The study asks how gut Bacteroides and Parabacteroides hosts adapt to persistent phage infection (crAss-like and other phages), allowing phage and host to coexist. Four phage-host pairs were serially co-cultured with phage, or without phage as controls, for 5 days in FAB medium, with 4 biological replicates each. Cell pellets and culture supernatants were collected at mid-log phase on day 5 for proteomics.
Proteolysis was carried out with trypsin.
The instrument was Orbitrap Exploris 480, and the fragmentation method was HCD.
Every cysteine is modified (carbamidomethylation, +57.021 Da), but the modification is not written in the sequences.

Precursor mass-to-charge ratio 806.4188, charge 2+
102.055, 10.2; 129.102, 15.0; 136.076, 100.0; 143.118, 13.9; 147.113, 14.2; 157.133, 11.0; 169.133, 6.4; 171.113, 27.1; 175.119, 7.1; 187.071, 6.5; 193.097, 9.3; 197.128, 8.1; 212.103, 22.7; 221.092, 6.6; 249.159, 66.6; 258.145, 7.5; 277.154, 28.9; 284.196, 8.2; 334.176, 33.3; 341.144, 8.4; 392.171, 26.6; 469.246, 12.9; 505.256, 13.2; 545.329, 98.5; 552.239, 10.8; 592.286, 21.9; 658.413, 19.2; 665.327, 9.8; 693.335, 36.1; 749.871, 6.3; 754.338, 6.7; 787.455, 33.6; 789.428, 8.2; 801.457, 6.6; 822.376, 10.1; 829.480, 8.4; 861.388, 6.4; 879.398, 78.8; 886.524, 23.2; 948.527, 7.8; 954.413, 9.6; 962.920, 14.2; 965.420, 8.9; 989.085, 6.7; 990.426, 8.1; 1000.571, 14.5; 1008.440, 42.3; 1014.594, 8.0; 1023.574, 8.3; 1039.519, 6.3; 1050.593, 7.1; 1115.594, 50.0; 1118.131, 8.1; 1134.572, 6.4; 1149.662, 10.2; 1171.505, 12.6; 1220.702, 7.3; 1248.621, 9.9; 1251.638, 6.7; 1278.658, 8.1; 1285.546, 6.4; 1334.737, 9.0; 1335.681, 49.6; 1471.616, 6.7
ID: IYGYN(deam)NVEIPSTLK [0.95]
Mods: deamidation on N5
Formula: C74H114N16O24
Precursor error: +2.4 ppm
Explained intensity: 51%
Bonds covered: 10 of 13
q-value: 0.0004
Protein's organism: Bacteroides intestinalis
Matched peaks:
102.055, 10.2 immonium E; 129.102, 15.0 y1-H2O; 136.076, 100.0 immonium Y; 143.118, 13.9 unassigned; 147.113, 14.2 y1; 157.133, 11.0 unassigned; 169.133, 6.4 unassigned; 171.113, 27.1 unassigned; 175.119, 7.1 unassigned; 187.071, 6.5 unassigned; 193.097, 9.3 int YG-CO; 197.128, 8.1 unassigned; 212.103, 22.7 unassigned; 221.092, 6.6 int YG; 249.159, 66.6 a2; 258.145, 7.5 unassigned; 277.154, 28.9 b2; 284.196, 8.2 unassigned; 334.176, 33.3 b3; 341.144, 8.4 unassigned; 392.171, 26.6 unassigned; 469.246, 12.9 unassigned; 505.256, 13.2 unassigned; 545.329, 98.5 y5; 552.239, 10.8 unassigned; 592.286, 21.9 unassigned; 658.413, 19.2 y6; 665.327, 9.8 unassigned; 693.335, 36.1 unassigned; 749.871, 6.3 y13^2; 754.338, 6.7 unassigned; 787.455, 33.6 y7; 789.428, 8.2 unassigned; 801.457, 6.6 unassigned; 822.376, 10.1 unassigned; 829.480, 8.4 unassigned; 861.388, 6.4 unassigned; 879.398, 78.8 unassigned; 886.524, 23.2 y8; 948.527, 7.8 unassigned; 954.413, 9.6 b8; 962.920, 14.2 unassigned; 965.420, 8.9 unassigned; 989.085, 6.7 unassigned; 990.426, 8.1 unassigned; 1000.571, 14.5 y9; 1008.440, 42.3 unassigned; 1014.594, 8.0 unassigned; 1023.574, 8.3 unassigned; 1039.519, 6.3 unassigned; 1050.593, 7.1 unassigned; 1115.594, 50.0 y10; 1118.131, 8.1 unassigned; 1134.572, 6.4 unassigned; 1149.662, 10.2 unassigned; 1171.505, 12.6 unassigned; 1220.702, 7.3 unassigned; 1248.621, 9.9 unassigned; 1251.638, 6.7 unassigned; 1278.658, 8.1 y11; 1285.546, 6.4 unassigned; 1334.737, 9.0 unassigned; 1335.681, 49.6 y12; 1471.616, 6.7 unassigned